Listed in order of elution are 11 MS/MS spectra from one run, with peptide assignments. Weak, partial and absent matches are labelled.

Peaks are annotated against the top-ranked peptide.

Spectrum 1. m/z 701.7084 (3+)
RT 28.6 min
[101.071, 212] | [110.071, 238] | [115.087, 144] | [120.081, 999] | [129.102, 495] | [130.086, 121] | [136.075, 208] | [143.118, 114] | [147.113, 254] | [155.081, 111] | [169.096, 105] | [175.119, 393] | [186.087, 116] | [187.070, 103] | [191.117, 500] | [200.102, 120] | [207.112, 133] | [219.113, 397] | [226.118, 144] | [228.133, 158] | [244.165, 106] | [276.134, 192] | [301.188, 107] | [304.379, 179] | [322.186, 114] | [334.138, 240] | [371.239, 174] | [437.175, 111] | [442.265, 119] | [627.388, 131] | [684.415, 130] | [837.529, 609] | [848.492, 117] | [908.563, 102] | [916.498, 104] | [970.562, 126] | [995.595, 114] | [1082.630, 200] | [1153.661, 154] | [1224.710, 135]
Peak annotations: 120.081: Imm-F, 169.096: internal AP, 175.119: y1, 187.070: internal GE, 191.117: a2, 219.113: b2, 276.134: b3, 371.239: y3, 627.388: y6, 837.529: y8, 908.563: y9, 995.595: y10, 1082.630: y11, 1153.661: y12, 1224.710: y13
Potential peptides:
- FAGETSVGEAASSAPLGAKPVR as its M+1 isotope (good)
Molecular formula: C91H148N26O31
Cleavages seen: 11 of 21
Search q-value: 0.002
Protein: cGMP-dependent protein kinase (PCOR1329_LOCUS34622, A0ABN9T1W8)

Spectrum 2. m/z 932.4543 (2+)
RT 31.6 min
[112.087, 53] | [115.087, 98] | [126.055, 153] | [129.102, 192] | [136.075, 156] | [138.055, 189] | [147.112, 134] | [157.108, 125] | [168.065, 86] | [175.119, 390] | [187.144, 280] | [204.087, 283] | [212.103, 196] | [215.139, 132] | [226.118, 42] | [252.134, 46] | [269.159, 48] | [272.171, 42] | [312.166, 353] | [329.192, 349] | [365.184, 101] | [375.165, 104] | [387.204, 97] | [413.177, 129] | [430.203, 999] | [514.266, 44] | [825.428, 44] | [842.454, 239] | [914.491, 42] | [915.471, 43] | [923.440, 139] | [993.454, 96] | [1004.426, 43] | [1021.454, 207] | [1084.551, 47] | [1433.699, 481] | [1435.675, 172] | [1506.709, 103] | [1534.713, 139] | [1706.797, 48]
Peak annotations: 112.087: Imm-R-NH3, 136.075: Imm-Y, 157.108: y1-H2O, 175.119: y1, 252.134: internal PPG, 312.166: y3-NH3, 329.192: y3, 413.177: b4-NH3, 430.203: b4, 514.266: y10++, 825.428: y8-NH3, 842.454: y8, 923.440: prec-NH3++, 993.454: a10, 1004.426: b10-NH3, 1021.454: b10, 1084.551: y11, 1433.699: y14, 1506.709: a15, 1534.713: b15, 1706.797: y17
Potential peptides:
- RGTDAMFGNAPPGYVPGR as its M+1 isotope (good)
Molecular formula: C81H123N25O24S
Cleavages seen: 7 of 17
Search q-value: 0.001

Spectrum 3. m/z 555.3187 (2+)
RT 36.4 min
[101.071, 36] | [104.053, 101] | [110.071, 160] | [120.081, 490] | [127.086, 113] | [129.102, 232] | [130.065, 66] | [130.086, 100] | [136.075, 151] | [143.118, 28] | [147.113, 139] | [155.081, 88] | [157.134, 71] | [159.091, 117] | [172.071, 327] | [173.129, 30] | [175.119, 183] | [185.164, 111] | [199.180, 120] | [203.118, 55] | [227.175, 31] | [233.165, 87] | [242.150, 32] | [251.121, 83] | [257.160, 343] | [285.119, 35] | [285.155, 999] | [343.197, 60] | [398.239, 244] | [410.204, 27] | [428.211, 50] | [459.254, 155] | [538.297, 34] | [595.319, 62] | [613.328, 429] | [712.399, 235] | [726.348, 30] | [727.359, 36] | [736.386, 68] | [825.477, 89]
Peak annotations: 127.086: internal GP-CO, 129.102: y1-H2O, 130.086: y1-NH3, 147.113: y1, 155.081: internal GP, 172.071: b2, 199.180: internal LL-CO, 227.175: internal LL, 257.160: a3, 285.155: b3, 398.239: b4, 410.204: internal PPGTG, 459.254: y5, 538.297: y6-H2O, 595.319: y7-H2O, 613.328: y7, 712.399: y8, 825.477: y9
Potential peptides:
- [Carbamyl]-GALLVGPPGTGK (good)
Molecular formula: C49H84N14O15
Cleavages seen: 6 of 11
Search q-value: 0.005

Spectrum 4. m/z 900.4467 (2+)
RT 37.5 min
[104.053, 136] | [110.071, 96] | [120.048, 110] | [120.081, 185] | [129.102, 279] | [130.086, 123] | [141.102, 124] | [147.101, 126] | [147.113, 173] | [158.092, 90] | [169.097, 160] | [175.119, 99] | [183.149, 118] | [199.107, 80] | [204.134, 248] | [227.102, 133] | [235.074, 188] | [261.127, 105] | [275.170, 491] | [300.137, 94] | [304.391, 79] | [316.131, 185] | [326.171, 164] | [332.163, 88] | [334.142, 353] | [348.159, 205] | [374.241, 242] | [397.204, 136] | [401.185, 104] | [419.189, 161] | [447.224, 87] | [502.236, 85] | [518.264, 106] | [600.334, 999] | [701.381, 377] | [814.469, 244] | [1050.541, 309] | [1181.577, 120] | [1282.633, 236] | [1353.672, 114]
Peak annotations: nothing assigned
Potential peptides: unassigned

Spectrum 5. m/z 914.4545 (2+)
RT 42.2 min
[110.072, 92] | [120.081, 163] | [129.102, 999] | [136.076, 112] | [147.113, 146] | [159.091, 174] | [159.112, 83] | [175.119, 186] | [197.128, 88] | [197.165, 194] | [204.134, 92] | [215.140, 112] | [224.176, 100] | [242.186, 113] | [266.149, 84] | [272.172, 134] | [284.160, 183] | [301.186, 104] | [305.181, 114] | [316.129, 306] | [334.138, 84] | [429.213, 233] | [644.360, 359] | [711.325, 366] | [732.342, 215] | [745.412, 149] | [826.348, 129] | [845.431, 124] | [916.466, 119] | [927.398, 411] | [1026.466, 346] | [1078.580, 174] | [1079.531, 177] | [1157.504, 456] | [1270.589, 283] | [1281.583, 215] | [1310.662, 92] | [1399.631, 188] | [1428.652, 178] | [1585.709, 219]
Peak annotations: 136.076: Imm-Y, 159.091: Imm-W, 175.119: y1, 224.176: b2-H2O, 242.186: b2, 429.213: internal IWE, 711.325: y6, 826.348: y7, 927.398: y8, 1026.466: y9, 1157.504: y10, 1270.589: y11, 1399.631: y12, 1585.709: y13
Potential peptides:
- KIWELMVTDANGMYR as its M+1 isotope (firm)
Molecular formula: C81H127N21O23S2
Cleavages seen: 9 of 14
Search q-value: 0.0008
Protein: RNA-binding protein Tab2-like N-terminal domain-containing protein (PCOR1329_LOCUS57332, A0ABN9VET0)

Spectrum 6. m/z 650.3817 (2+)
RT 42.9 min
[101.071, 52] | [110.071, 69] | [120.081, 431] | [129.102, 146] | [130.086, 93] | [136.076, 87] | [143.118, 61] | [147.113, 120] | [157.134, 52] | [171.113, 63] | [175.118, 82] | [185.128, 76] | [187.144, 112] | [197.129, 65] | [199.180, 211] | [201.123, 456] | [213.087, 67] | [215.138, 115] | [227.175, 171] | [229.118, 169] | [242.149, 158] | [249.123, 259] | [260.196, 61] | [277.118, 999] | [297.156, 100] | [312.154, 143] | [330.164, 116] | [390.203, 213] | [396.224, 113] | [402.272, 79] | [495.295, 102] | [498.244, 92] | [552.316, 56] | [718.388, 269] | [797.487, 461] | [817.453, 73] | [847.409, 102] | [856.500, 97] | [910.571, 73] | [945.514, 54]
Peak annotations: 110.071: Imm-H, 120.081: Imm-F, 129.102: y1-H2O, 130.086: y1-NH3, 147.113: y1, 201.123: a2, 229.118: b2, 260.196: y2, 312.154: b3-H2O, 330.164: b3, 498.244: internal VNFH, 856.500: y7
Potential peptides:
- DLTLVNFHVLK as its M+1 isotope (good)
Molecular formula: C61H99N15O16
Cleavages seen: 5 of 10
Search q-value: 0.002
Protein: Sulfotransferase (PCOR1329_LOCUS32413, A0ABN9STB8)

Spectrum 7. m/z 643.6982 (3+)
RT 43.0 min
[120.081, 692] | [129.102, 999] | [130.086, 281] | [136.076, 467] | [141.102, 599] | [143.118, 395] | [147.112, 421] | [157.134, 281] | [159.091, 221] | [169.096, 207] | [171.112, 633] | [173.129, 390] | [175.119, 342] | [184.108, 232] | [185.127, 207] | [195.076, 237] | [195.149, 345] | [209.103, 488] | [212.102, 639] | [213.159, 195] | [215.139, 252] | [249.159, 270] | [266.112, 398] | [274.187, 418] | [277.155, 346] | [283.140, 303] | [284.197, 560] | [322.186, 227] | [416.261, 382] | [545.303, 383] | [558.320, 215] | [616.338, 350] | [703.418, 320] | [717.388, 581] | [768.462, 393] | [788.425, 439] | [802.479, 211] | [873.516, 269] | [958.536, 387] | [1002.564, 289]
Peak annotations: 143.118: a2, 171.112: b2, 175.119: y1, 284.197: b3, 416.261: y4, 545.303: y5, 616.338: y6, 717.388: y7, 788.425: y8, 958.536: y10
Potential peptides:
- VAIITGASTGVGLATAEGLAR as its M+1 isotope (good)
Molecular formula: C83H146N24O28
Cleavages seen: 9 of 20
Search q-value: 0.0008
Protein: Protochlorophyllide reductase (PCOR1329_LOCUS80413, A0ABN9XXZ1)

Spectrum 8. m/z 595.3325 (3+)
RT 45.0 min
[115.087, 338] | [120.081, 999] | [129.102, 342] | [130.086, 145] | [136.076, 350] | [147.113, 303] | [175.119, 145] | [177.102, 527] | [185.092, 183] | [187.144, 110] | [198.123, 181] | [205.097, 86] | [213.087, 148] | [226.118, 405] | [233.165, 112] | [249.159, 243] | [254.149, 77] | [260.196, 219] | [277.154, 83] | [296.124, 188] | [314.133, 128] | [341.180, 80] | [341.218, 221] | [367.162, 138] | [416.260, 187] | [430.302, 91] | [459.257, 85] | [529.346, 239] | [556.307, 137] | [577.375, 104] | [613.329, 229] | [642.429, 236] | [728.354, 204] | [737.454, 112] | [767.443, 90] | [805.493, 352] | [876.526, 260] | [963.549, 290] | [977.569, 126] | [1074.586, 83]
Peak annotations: 120.081: Imm-F, 129.102: y1-H2O, 130.086: y1-NH3, 147.113: y1, 177.102: a2, 205.097: b2, 341.180: internal PDK, 367.162: internal DGPP, 459.257: y5, 556.307: y6, 613.329: y7, 728.354: y8
Potential peptides:
- GFPDKLGLLLDGPPGTGK as its M+2 isotope (good)
Molecular formula: C82H132N20O24
Cleavages seen: 6 of 17
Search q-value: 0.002
Protein: ATPase AAA-type core domain-containing protein (PCOR1329_LOCUS21034, A0ABN9RMB0)

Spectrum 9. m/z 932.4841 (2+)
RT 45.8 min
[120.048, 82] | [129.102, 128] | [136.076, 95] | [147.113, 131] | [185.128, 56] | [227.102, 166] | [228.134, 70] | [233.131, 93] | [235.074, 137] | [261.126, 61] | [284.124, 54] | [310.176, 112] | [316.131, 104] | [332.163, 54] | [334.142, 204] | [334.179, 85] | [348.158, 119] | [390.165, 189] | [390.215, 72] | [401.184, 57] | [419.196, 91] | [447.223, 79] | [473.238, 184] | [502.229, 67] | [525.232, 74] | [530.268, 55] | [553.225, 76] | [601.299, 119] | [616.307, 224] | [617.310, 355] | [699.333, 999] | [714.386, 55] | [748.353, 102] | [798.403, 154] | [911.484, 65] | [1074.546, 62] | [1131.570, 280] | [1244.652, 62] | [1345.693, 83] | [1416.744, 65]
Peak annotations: 129.102: y1-H2O, 136.076: Imm-Y, 147.113: y1, 185.128: internal LA, 227.102: internal PE, 233.131: internal M[Oxidation]L-CO, 235.074: internal SM[Oxidation], 261.126: internal M[Oxidation]L, 310.176: y2, 316.131: b3-H2O, 332.163: internal M[Oxidation]LA, 334.142: b3, 348.158: internal SM[Oxidation]L, 390.165: internal PEY, 419.196: internal SM[Oxidation]LA, 447.223: b4, 473.238: y3, 553.225: internal PEYY, 601.299: b6-H2O, 699.333: y5, 714.386: b7-H2O, 798.403: y6, 911.484: y7, 1074.546: y8, 1131.570: y9, 1244.652: y10, 1345.693: y11, 1416.744: y12
Potential peptides:
- VSM[Oxidation]LATIGYIVPEYYK as its M+1 isotope (firm)
Molecular formula: C88H135N17O25S
Cleavages seen: 12 of 15
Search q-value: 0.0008
Protein: Uncharacterized protein (PCOR1329_LOCUS7763, A0ABN9Q3V9)

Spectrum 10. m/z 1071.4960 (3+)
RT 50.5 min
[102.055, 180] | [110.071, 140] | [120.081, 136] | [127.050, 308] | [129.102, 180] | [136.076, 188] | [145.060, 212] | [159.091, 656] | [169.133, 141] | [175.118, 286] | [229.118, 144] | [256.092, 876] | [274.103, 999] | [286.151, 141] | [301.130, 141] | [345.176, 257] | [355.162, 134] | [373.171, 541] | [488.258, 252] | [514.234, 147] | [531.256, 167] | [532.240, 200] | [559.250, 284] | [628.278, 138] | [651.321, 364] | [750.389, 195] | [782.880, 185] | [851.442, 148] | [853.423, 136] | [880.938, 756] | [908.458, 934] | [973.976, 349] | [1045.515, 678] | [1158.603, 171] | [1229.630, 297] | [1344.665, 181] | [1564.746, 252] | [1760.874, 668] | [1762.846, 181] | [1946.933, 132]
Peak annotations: 102.055: Imm-E, 110.071: Imm-H, 127.050: b2-H2O, 136.076: Imm-Y, 145.060: b2, 159.091: Imm-W, 175.118: y1, 256.092: b3-H2O, 274.103: b3, 345.176: a4, 355.162: b4-H2O, 373.171: b4, 531.256: a5, 532.240: internal PVGYD, 559.250: b5
Potential peptides:
- GSEVWNSGGM[Oxidation]IM[Dioxidation]WPVGYDALHGTVYGGAPR (speculative)
- GSEVWNSGGM[Oxidation]IMW[Dioxidation]PVGYDALHGTVYGGAPR (speculative)

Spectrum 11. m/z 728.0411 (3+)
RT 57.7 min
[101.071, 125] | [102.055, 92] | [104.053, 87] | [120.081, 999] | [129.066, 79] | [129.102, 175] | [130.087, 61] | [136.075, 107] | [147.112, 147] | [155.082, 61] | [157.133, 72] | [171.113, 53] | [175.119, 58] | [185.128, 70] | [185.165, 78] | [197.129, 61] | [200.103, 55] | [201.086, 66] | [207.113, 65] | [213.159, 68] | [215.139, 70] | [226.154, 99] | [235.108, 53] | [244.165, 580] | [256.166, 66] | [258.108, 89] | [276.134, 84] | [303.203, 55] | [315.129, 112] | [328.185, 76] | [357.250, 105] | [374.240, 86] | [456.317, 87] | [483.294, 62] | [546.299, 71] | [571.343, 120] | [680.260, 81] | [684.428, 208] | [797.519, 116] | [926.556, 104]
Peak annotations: 101.071: a2, 102.055: Imm-E, 120.081: Imm-F, 129.066: b2, 129.102: y1-H2O, 130.087: y1-NH3, 147.112: y1, 185.165: internal VL-CO, 197.129: internal IT-H2O, 200.103: b3, 207.113: internal SF-CO, 213.159: internal VL, 215.139: internal IT, 226.154: y2-H2O, 235.108: internal SF, 244.165: y2, 258.108: internal QE, 276.134: internal FQ, 315.129: b4, 328.185: internal LDV, 357.250: y3, 456.317: y4, 571.343: y5, 680.260: b6, 684.428: y6, 797.519: y7, 926.556: y8
Potential peptides:
- AGADW[Dioxidation]FITSFQEILDVLPK (good)
Molecular formula: C102H152N22O31
Cleavages seen: 12 of 18
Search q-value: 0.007

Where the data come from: The sample comes from Prorocentrum donghaiense. Conditions of this sample: material: cells (field phytoplankton); setting: coastal sea, dinoflagellate bloom area; extract: tryptic peptides, high-pH reversed-phase fraction. Digestion protease: trypsin. Instrument used: Q Exactive HF. Fragmentation used: HCD.